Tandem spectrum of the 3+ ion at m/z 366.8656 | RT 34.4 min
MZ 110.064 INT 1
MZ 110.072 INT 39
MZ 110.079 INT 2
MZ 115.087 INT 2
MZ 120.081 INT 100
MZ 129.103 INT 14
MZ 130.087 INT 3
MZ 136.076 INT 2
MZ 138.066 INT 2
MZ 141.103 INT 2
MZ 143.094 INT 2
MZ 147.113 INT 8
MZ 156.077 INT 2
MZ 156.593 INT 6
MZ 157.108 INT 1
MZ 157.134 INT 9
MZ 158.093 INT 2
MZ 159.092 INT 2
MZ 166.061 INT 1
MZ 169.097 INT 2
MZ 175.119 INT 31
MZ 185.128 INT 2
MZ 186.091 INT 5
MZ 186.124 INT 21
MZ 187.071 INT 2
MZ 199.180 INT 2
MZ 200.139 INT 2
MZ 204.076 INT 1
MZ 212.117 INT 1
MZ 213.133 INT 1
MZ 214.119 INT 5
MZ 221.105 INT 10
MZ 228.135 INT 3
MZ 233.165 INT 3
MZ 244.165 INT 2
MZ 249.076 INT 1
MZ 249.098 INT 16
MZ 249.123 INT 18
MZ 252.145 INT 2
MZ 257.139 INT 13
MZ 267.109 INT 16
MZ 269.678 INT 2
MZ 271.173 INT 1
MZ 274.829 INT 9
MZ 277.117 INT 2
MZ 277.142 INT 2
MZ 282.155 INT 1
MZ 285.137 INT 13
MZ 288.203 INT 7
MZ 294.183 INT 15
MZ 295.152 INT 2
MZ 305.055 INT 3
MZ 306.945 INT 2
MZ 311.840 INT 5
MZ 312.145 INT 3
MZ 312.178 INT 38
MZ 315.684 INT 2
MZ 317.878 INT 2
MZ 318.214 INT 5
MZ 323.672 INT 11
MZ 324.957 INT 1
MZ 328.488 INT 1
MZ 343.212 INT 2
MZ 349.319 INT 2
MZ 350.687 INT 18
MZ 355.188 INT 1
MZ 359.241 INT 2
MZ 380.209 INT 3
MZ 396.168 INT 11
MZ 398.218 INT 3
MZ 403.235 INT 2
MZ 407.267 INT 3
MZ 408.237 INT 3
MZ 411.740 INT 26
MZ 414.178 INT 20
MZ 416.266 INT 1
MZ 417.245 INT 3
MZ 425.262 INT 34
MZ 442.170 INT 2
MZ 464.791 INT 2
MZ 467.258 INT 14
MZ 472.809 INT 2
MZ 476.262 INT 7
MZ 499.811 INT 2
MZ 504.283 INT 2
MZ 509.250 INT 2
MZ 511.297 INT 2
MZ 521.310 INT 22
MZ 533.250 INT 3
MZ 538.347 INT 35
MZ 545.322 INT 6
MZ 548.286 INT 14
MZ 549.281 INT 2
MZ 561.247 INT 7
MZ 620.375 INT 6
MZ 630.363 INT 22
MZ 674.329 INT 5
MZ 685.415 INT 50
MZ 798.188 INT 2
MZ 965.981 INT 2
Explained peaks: {"Imm-F": 120.081, "y5": 685.415, "Imm-H": 110.072, "y2": 312.178, "y4": 538.347, "y3": 425.262, "y1": 175.119, "y6++": 411.740, "b3": 414.178, "a2": 249.123, "EH-H2O internal": 249.098, "EH internal": 267.109, "y7-H2O++": 467.258, "HF internal": 285.137, "HF-CO internal": 257.139, "b3-H2O": 396.168, "y6+++": 274.829, "b4": 561.247, "y7++": 476.262, "y2++": 156.593, "b5": 674.329, "a4": 533.250, "HFL internal": 398.218, "y3-NH3": 408.237, "y2-NH3": 295.152, "y1-NH3": 158.093, "b2": 277.117, "y4++": 269.678, "y5++": 343.212, "y1-H2O": 157.108, "y3++": 213.133}
Proposed sequence: FEHFLLHR (0.70) / FQ[+0.9840]HFLLHR (0.20)
Another sequence also explains some of the peaks.

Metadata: Sampled organism(s): Homo sapiens. Digestion protease: trypsin. Precursor fragmentation: HCD.